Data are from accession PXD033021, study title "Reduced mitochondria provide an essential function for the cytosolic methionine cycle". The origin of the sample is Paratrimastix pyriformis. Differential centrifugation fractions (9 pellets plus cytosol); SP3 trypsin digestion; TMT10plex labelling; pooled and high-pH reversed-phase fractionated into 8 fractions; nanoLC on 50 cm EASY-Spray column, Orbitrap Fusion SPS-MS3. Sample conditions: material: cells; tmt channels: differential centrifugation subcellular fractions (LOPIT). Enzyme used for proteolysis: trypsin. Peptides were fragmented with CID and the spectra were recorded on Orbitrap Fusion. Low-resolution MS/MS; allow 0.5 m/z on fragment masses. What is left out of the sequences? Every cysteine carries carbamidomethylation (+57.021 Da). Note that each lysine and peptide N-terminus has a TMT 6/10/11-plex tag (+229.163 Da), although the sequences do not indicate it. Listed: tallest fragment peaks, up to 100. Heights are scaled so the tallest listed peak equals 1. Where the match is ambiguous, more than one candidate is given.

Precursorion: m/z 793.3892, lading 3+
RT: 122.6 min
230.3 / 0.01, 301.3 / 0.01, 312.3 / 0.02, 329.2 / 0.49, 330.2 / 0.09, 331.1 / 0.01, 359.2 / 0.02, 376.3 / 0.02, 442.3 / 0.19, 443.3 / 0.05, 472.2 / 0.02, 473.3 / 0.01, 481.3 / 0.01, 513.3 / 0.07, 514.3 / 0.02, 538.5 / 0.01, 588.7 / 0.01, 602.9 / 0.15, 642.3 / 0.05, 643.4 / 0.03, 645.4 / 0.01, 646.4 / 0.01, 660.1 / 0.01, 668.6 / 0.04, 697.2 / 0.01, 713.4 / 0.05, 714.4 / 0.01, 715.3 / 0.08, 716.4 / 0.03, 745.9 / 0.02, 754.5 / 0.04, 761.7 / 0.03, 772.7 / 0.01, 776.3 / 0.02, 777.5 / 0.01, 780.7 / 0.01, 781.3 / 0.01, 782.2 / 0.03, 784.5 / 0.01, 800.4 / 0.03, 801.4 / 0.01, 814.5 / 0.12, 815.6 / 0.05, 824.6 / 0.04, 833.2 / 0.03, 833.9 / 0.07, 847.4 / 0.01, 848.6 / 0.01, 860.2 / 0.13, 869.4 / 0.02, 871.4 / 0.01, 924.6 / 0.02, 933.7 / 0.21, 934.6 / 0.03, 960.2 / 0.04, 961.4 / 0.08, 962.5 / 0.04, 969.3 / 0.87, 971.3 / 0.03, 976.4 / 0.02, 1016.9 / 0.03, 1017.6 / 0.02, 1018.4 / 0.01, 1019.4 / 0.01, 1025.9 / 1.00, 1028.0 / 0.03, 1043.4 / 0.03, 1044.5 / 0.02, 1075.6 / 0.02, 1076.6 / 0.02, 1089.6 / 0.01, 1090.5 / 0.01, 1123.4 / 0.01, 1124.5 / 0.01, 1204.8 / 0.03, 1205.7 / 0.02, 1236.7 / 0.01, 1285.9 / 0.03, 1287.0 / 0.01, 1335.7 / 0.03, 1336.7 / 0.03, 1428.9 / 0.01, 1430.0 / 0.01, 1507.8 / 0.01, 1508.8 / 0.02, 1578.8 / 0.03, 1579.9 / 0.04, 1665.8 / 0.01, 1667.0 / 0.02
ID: AGDEIVFNEMGDASAEALPGR (very strong, 99%)
Modifications: only the fixed ones
Molecular formula: C98[13C]4H161N26[15N]O36S
Bond coverage: 12 of 20
Protein: DnaJ shv (PAPYR_5254, A0ABQ8UJH6)
Location: 221-241
Species: Paratrimastix pyriformis
Neutral mass: 2377.146 Da
Fragment matches: 329.2 y(3) | 442.3 y(4) | 513.3 y(5) | 642.3 y(6) | 713.4 y(7) | 800.4 y(8) | 1043.4 y(11) | 715.3 b(5) | 814.5 b(6) | 961.4 b(7) | 1204.8 b(9) | 602.9 b(9)^2+ | 1335.7 b(10) | 668.6 b(10)^2+ | 754.5 b(12)^2+ | 1578.8 b(13) | 1665.8 b(14) | 933.7 b(16)^2+ | 969.3 b(17)^2+ | 1025.9 b(18)^2+ | 824.6 b(14)-H2O^2+ | 860.2 b(15)-H2O^2+ | 924.6 b(16)-H2O^2+ | 443.3 y(4) iso1 | 514.3 y(5) iso1 | 714.4 y(7) iso1 | 716.4 b(5) iso1 | 801.4 y(8) iso1 | 815.6 b(6) iso1 | 962.5 b(7) iso1 | 1044.5 y(11) iso1 | 1205.7 b(9) iso1 | 1336.7 b(10) iso1 | 1579.9 b(13) iso1